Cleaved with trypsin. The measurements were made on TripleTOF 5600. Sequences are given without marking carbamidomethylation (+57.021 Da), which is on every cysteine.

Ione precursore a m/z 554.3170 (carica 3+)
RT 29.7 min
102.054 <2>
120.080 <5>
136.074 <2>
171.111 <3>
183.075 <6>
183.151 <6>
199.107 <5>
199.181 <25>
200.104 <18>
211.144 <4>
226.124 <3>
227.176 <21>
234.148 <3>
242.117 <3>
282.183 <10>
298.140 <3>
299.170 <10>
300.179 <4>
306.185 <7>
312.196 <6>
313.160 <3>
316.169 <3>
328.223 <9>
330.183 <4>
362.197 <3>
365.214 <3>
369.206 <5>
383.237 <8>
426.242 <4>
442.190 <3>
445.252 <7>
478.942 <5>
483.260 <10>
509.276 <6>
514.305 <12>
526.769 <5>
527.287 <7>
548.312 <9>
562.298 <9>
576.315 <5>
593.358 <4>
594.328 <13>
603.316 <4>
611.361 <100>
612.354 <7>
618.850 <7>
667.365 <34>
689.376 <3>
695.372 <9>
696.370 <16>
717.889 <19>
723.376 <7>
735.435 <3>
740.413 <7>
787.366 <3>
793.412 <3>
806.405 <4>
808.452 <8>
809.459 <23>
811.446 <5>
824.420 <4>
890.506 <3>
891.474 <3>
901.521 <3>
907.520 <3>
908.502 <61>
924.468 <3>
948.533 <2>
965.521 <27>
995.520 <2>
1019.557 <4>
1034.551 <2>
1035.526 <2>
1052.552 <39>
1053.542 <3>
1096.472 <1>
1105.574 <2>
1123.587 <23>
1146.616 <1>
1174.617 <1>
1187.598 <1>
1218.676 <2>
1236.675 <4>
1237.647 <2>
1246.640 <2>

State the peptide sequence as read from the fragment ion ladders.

At charge 3+, a precursor m/z of 554.3170 gives a neutral mass of 1659.929 Da.

y-ion ladder, read starting at the C-terminus, from H2O plus a proton (19.018):
y 514.305: +495.287 = an open gap
y 611.361: +97.056 = P
y 740.413: +129.052 = E
y 811.446: +71.033 = A
y 908.502: +97.056 = P
y 965.521: +57.019 = G
y 1052.552: +87.031 = S
y 1123.587: +71.035 = A
y 1236.675: +113.088 = L/I
Last y ion to MH+: 424.26 = an open gap

b series, N-terminal end first, starting from the mass of a proton (1.007):
b2 227.176: +226.169 = a mass that would fit L/I + L/I
b3 328.223: +101.047 = T

b 328.223 plus y 1236.675 differs from the neutral mass plus two protons by 97.05 = P

What the steps support is <gap 226.169>TPLASGPAEP<gap 495.287>; they leave the rest open. L = Leu or Ile.

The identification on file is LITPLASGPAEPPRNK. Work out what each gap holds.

LI accounts for the 226.169 gap (calc. 226.168).
PRNK accounts for the 495.287 gap (calc. 495.292).
Whole peptide: calculated 1659.931 Da, measured 1659.929.

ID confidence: 0.99
Annotated peaks:
611.361 → y_5
908.502 → y_8
1052.552 → y_10
667.365 → y_13^2
965.521 → y_9
199.181 → a_2
1123.587 → y_11
227.176 → b_2
717.889 → y_14^2
594.328 → y_5-NH3
514.305 → y_4
483.260 → y_9^2
282.183 → internal-PLA
328.223 → b_3
548.312 → p-H2O^3
562.298 → y_11^2
740.413 → y_6
723.376 → y_6-NH3
306.185 → y_5^2
618.850 → y_12^2
183.151 → internal-PL-CO
811.446 → y_7
199.107 → internal-TP
526.769 → y_10^2
211.144 → internal-PL
1236.675 → y_12
171.111 → internal-TP-CO
362.197 → y_6-NH3^2
735.435 → b_8-H2O
298.140 → internal-PAE
891.474 → y_8-NH3
1105.574 → y_11-H2O
1218.676 → y_12-H2O
102.054 → immonium E
1034.551 → y_10-H2O
1035.526 → y_10-NH3